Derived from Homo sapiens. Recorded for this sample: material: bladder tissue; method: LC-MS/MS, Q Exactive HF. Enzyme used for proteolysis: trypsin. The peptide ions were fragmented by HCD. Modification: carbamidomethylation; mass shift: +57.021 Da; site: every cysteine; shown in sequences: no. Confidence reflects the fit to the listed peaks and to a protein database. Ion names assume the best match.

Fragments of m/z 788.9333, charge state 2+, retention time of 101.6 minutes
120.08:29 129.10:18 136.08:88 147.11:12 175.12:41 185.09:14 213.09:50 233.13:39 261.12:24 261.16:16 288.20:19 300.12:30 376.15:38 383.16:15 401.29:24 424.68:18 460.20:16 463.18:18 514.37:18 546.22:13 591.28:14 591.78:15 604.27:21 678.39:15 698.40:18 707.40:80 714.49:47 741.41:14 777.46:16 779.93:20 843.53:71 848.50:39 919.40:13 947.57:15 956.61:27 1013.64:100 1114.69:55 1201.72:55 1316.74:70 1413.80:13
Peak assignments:
* 175.12 = y1 +R
* 288.20 = y2 +L
* 401.29 = y3 +L
* 514.37 = y4 +L
* 714.49 = y6 +SL
* 843.53 = y7 +E
* 956.61 = y8 +L
* 1013.64 = y9 +G
* 1114.69 = y10 +T
* 1201.72 = y11 +S
* 1316.74 = y12 +D
* 1413.80 = y13 +P
* 707.40 = y13++
* 261.12 = b2 +YP
* 376.15 = b3 +D
* 463.18 = b4 +S
* 698.40 = y13-H2O++
* 546.22 = b5-H2O
* 233.13 = a2
* 779.93 = precursor-H2O++
* 185.09 = internal PD-CO
* 213.09 = internal PD
* 300.12 = internal PDS
* 136.08 = imm Y
Possible peptides:
#1 YPDSTGLESLLLLR (99%)
Formula: C71H117N17O23
Monoisotopic mass: 1575.8508 Da
Precursor error: +0.8 ppm
Matched intensity: 77%
Organism: Homo sapiens
Precursor neutral mass: 1575.852 Da
Order not fixed by the main ion series: S9-L10